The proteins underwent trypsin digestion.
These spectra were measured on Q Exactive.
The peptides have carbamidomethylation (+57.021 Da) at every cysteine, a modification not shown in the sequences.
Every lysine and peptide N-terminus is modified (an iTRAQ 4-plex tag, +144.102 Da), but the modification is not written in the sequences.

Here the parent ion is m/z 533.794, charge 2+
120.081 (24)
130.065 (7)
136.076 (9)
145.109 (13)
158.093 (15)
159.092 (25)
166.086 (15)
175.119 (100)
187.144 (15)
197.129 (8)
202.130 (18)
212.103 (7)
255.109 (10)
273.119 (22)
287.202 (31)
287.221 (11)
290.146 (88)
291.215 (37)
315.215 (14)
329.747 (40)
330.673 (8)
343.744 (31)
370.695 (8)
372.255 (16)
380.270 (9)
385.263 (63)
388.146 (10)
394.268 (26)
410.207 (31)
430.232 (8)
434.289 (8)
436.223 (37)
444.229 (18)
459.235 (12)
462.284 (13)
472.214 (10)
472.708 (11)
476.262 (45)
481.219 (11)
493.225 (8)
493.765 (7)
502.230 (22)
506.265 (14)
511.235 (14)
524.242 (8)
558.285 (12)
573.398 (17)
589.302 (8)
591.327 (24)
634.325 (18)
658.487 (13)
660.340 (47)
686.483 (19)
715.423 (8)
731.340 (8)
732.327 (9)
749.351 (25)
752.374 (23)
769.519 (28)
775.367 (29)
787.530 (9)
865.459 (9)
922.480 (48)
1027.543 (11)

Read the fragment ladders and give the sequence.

The precursor is at m/z 533.794, its charge is 2+, and its neutral mass is 1065.573 Da.

The y ladder begins at 19.018 (water plus a proton) and is read from the C-terminus:
y1 175.119: +156.101 = R
y? 476.262: +301.143 = a gap (residues unknown)
y? 752.374: +276.112 = a gap that fits E + F (order open)
y? 865.459: +113.085 = L/I
From the last y ion to the intact peptide (MH+): 201.12 = G with the terminal +144.10

b series (read from the N-terminus; start 1.007, a proton):
b1 202.130: +201.123 = G with the terminal +144.10
b2 315.215: +113.085 = L/I
b3 462.284: +147.069 = F
b4 591.327: +129.043 = E

Sequence with mass gaps: GLFE{301.143}R. I and L are not distinguished.

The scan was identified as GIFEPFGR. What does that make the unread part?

Gap 301.143 -> PFG (301.143)
The peptide's calculated mass is 1065.573 Da.

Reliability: 95%
Fragment assignments:
immonium F	120.081
cleaved tag	145.109
y1-NH3	158.093
y1	175.119
b1	202.130
a2	287.221
b2	315.215
a3	434.289
y4-NH3	459.235
b3	462.284
y4	476.262
b4	591.327
y6	752.374
y7	865.459